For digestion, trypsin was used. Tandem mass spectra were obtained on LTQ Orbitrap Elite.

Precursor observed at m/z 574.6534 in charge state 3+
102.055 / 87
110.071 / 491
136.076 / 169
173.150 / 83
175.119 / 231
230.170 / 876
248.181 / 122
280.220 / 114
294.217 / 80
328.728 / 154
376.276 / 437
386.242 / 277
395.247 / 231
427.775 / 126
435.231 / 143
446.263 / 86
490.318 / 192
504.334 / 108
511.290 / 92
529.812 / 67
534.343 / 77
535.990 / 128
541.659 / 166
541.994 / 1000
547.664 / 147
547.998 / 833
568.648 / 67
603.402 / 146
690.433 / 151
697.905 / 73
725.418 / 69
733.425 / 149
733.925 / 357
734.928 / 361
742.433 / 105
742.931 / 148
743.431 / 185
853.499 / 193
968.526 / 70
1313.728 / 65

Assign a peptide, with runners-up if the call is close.
(+229.16)-K(+229.16)S(+79.97)DYSLNK(+229.16), high

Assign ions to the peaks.
136.08 = imm(Y) | 230.17 = whole tag | 294.22 = b1(2+) | 328.73 = b2-H3PO4(2+) | 376.28 = y1 | 386.24 = b3-H3PO4(2+) | 435.23 = b3(2+) | 490.32 = y2 | 511.29 = b5-H3PO4(2+) | 541.99 = p-H3PO4(3+) | 568.65 = p-H2O(3+) | 603.40 = y3 | 690.43 = y4 | 853.50 = y5 | 968.53 = y6

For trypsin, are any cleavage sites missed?
Total missed: 1 (after K1).